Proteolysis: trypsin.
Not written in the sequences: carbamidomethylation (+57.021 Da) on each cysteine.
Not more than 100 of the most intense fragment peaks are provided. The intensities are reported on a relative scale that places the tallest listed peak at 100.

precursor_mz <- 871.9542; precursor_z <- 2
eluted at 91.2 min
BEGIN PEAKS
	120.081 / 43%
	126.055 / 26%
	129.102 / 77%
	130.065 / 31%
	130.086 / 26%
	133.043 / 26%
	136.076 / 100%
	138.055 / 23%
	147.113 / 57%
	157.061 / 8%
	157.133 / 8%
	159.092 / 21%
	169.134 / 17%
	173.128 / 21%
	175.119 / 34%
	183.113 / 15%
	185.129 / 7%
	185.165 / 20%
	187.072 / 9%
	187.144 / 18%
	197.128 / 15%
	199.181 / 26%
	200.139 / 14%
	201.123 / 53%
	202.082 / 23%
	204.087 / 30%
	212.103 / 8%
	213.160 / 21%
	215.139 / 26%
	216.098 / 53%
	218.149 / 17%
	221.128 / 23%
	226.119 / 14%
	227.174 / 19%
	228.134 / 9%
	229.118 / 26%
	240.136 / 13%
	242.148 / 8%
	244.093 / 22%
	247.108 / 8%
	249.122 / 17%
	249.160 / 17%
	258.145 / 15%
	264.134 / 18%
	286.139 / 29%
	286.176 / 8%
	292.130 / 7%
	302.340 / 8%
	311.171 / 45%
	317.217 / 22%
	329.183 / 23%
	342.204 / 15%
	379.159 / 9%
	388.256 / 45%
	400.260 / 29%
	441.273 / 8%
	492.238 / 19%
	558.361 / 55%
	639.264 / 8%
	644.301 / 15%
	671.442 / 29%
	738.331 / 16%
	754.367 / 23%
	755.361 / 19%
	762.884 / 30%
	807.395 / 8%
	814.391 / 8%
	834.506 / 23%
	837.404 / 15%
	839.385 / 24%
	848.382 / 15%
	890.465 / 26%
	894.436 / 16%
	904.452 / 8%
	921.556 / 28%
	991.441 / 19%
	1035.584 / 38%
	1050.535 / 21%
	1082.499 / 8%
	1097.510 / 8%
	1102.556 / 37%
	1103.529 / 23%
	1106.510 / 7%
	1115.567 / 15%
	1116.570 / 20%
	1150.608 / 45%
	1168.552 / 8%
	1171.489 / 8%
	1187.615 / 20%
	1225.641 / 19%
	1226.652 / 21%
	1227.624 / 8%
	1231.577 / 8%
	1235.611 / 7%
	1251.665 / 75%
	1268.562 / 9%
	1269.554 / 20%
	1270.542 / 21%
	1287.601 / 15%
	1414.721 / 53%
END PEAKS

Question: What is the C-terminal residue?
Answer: That is lysine (K).

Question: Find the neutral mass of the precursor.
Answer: 1741.894 Da, the result of (m/z minus 1.00728) times 2.

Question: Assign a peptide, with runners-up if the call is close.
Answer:
  ISQYTDNSYIGIAGLK [very strong]

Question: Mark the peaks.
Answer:
m/z 147.113: y1
m/z 317.217: y3
m/z 388.256: y4
m/z 558.361: y6
m/z 671.442: y7
m/z 834.506: y8
m/z 1035.584: y10
m/z 1150.608: y11
m/z 1251.665: y12
m/z 1414.721: y13
m/z 201.123: b2
m/z 329.183: b3
m/z 129.102: y1-H2O
m/z 130.086: y1-NH3
m/z 762.884: y14-H2O^2
m/z 183.113: b2-H2O
m/z 311.171: b3-H2O
m/z 173.128: a2
m/z 242.148: internal GIA
m/z 379.159: internal SQY
m/z 136.076: Imm-Y

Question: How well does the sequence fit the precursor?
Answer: Error +3.0 ppm vs. calculated m/z 871.9516.

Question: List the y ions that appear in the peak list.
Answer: y1, y3, y4, y6, y7, y8, y10, y11, y12 and y13.

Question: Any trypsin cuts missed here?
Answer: No.